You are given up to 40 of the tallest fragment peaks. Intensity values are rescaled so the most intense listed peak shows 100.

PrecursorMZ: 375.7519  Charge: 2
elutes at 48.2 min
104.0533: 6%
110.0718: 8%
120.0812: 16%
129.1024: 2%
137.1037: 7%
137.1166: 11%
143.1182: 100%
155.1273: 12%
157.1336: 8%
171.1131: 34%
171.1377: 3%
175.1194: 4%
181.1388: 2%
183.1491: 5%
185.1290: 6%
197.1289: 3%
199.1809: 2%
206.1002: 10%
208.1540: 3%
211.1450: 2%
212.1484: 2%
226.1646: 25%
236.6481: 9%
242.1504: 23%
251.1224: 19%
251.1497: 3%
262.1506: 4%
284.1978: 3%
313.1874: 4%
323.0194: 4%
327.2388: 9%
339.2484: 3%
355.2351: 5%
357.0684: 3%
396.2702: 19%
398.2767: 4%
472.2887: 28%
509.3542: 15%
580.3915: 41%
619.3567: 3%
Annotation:
m/z 143.1182: a2
m/z 580.3915: y6
m/z 171.1131: b2
m/z 226.1646: y2
m/z 242.1504: b3
m/z 396.2702: y4
m/z 509.3542: y5
m/z 155.1273: y1
m/z 137.1166: y1-H2O
m/z 327.2388: a4
m/z 157.1336: int. LA-CO
m/z 185.1290: int. LA
m/z 355.2351: b4
m/z 339.2484: y3
m/z 208.1540: y2-H2O
m/z 284.1978: int. LGI
Best candidate: GLALGIAK(+8)
Assignment confidence: 0.99
Modifications: a heavy SILAC label on K8 | Theoretical neutral mass: 749.4891 Da | Mass error: +0.2 ppm | Protein: Glutathione synthetase (GSS, P48637) | Location: 187-194 | Protein's organism: Homo sapiens | Precursor neutral mass: 749.489 Da

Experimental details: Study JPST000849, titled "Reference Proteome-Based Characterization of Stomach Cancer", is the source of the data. The sample under study is from Homo sapiens. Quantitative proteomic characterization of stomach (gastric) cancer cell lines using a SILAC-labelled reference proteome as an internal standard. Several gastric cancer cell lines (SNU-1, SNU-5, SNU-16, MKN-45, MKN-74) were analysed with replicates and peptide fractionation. Gastric cancer cell lysates mixed with a heavy SILAC-labelled reference proteome, digested, peptides fractionated, and fractions analysed by LC-MS/MS on a Q Exactive. Recorded for this sample: strain: SNU-1; material: cells; health: stomach cancer; fraction: fraction 7. The sample was digested using trypsin. Spectra were recorded on Q Exactive using HCD fragmentation.